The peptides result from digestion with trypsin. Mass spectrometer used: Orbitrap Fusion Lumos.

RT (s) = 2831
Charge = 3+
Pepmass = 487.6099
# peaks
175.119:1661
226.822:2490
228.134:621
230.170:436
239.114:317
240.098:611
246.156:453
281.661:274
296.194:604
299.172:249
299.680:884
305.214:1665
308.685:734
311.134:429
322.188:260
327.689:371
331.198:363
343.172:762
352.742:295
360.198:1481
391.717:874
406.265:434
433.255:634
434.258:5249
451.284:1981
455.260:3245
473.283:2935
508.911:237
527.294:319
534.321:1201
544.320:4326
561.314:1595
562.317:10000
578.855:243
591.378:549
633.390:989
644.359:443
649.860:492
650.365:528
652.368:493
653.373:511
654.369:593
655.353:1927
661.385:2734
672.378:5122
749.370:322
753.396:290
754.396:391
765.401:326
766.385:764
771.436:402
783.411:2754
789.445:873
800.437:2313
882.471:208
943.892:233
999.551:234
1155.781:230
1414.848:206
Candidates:
* (+304.21)-EQVQQALNAR (0.99)
Elemental formula: C55[13C]7H106N18[15N]2O20
Calculated monoisotopic mass: 1459.8068 Da
Precursor mass error: +0.7 ppm
Explained intensity: 68%
Observed mass: 1459.808 Da
Order not shown by the fragments: none
Fragment ions: y1 at 175.119, int. QV at 228.134, y2 at 246.156, int. ALN at 299.172, tag ion at 305.214, y3-NH3 at 343.172, y3 at 360.198, a1 at 406.265, b1 at 434.258, y4 at 473.283, y5-NH3 at 527.294, a2 at 534.321, y5 at 544.320, b2 at 562.317, a3 at 633.390, b3-NH3 at 644.359, y6-NH3 at 655.353, b3 at 661.385, y6 at 672.378, b4-H2O at 771.436, y7-NH3 at 783.411, b4 at 789.445, y7 at 800.437, y8-NH3 at 882.471